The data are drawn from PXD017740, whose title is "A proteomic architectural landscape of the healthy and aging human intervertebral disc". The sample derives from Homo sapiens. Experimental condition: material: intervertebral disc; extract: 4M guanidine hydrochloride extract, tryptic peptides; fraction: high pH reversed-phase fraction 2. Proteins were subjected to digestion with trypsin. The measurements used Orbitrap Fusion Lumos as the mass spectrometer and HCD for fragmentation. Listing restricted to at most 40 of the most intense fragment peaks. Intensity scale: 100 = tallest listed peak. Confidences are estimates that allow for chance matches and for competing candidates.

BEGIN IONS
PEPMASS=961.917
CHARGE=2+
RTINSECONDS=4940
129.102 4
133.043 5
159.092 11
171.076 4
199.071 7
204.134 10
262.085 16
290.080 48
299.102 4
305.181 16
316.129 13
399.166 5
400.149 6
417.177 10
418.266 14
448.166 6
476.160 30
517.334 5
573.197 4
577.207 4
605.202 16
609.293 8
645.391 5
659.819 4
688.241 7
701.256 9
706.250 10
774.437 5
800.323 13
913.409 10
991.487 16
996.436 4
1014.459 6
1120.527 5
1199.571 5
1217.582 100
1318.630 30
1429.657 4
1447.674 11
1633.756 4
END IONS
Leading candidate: C[+57.0215]EWETPEGC[+57.0215]EQVLTGK, confident
Modifications: carbamidomethylation on C1 and carbamidomethylation on C9 | Formula: C80H123N21O30S2 | Theoretical neutral mass: 1921.8186 Da | Bonds covered: 12 of 15 | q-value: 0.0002 | Protein match: C4b-binding protein alpha chain (C4BPA, P04003) | Protein positions: 538-553 | Order not fixed by the main ion series: C1-E2, G8-C9, G15-K16
Identified fragments:
ion	m/z
y1-H2O	129.102
a1	133.043
W immonium	159.092
y2	204.134
a2	262.085
b2	290.080
y3	305.181
int EW	316.129
int WET-H2O	399.166
int WET	417.177
y4	418.266
a3	448.166
b3	476.160
y5	517.334
int PEGC[+57.0215]E	573.197
a4	577.207
b4	605.202
y11^2	609.293
y6	645.391
y12^2	659.819
b5-H2O	688.241
int PEGC[+57.0215]EQ	701.256
b5	706.250
y7	774.437
y9	991.487
y10	1120.527
y11-H2O	1199.571
y11	1217.582
y12	1318.630
y13-H2O	1429.657
y13	1447.674
y14	1633.756